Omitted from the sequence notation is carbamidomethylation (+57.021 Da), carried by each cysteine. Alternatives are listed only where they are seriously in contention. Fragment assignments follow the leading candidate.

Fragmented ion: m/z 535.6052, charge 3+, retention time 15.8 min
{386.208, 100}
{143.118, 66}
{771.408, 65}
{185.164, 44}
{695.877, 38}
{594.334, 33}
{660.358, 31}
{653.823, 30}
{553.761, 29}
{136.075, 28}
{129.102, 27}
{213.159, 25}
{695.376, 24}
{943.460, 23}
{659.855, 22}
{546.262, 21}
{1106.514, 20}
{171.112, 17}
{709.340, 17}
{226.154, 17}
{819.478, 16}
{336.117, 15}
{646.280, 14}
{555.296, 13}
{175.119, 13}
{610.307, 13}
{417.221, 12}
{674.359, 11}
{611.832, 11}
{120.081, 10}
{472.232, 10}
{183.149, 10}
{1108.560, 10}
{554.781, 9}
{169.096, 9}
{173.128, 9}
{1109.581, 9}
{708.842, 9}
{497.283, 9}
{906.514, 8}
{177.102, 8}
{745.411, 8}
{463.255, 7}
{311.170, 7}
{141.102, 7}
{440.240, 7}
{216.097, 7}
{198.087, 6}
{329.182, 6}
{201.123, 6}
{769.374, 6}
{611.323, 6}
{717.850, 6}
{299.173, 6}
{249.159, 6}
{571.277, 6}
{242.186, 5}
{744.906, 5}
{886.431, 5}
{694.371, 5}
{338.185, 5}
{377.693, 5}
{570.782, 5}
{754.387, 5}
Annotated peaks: 136.075: Y immonium; 143.118: a2; 171.112: b2; 173.128: int. SL-CO; 175.119: y1; 198.087: int. QS-H2O; 201.123: int. SL; 216.097: int. QS; 226.154: int. PK; 299.173: b3; 311.170: int. IQS-H2O; 329.182: int. IQS; 336.117: int. YGD; 377.693: y6-NH3(2+); 386.208: b4; 417.221: y3; 472.232: y8(2+); 546.262: y4; 553.761: y9(2+); 610.307: y10(2+); 653.823: y11(2+); 674.359: y5; 708.842: y12-H2O(2+); 709.340: y12-NH3(2+); 717.850: y12(2+); 754.387: y6-NH3; 771.408: y6; 886.431: y7; 943.460: y8; 1106.514: y9
Top hit: GIQSLYGDPKENQR, confident
Modified residues: none | Molecular formula: C68H109N21O24 | Theoretical neutral mass: 1603.7954 Da | Protein's organism: Homo sapiens

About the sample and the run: Sampled organism(s): Homo sapiens. Sample conditions: material: extracellular vesicles from monocyte-derived macrophages. Peptides were produced with trypsin as the protease. Frag. method: HCD.